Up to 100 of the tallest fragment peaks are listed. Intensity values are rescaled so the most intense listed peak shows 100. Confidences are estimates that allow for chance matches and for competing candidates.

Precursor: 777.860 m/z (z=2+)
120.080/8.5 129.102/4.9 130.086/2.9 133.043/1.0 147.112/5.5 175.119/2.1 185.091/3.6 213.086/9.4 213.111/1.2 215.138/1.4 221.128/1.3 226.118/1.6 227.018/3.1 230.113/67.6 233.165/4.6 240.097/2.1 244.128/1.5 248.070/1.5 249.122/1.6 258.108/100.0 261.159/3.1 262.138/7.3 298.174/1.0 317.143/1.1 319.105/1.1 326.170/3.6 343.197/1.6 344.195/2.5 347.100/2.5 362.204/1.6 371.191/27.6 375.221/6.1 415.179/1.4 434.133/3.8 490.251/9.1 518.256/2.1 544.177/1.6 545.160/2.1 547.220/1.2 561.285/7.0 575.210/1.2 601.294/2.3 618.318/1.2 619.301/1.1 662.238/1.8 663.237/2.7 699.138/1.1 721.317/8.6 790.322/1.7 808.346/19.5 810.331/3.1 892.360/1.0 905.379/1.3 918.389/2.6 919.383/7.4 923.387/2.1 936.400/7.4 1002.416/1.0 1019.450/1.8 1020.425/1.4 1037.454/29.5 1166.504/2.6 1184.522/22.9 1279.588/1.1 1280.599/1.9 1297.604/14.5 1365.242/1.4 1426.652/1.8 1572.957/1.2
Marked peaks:
258.108  b2
230.113  a2
1037.454  y9
371.191  b3
1184.522  y10
808.346  y7
1297.604  y11
490.251  y4
721.317  y6
120.080  immonium F
919.383  y8-NH3
936.400  y8
262.138  y2
561.285  y5
375.221  y3
147.112  y1
129.102  y1-H2O
233.165  internal LF-CO
434.133  internal SC(cam)AD
261.159  internal LF
130.086  y1-NH3
1166.504  y10-H2O
918.389  y8-H2O
344.195  internal LFT-H2O
347.100  internal C(cam)AD
601.294  b5-H2O
518.256  b4
240.097  b2-H2O
1019.450  y9-H2O
1426.652  y12
343.197  a3
362.204  internal LFT
249.122  internal FT
248.070  internal SC(cam)
244.128  y2-H2O
1020.425  y9-NH3
415.179  internal ADLD
221.128  internal FT-CO
319.105  internal SC(cam)A
619.301  b5
1279.588  y11-H2O
317.143  internal TQS
133.043  immonium C(cam)
Match: (cam)-AELFTQSC(cam)ADLDK - 0.85; or another sequence or form - 0.15
Modified residues: carbamidomethylation on the N-terminus and carbamidomethylation on C8
Molecular formula: C65H103N17O25S
Monoisotopic mass: 1553.7032 Da
Explained intensity: 88%
Backbone bonds with an ion: 12 of 12
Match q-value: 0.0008
Source protein: Spectrin beta chain, non-erythrocytic 1 (SPTBN1, Q01082)
Order not shown by the fragments: none

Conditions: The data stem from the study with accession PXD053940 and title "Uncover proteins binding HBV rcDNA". Sample origin: Homo sapiens. Conditions of this sample: strain: HepG2-NTCP-K7; material: cell extract; time: 5 min; extract: streptavidin bead pull-down, urea elution. The protein sample was treated with trypsin for digestion. MS2 spectra: HCD, acquired on Orbitrap Exploris 480.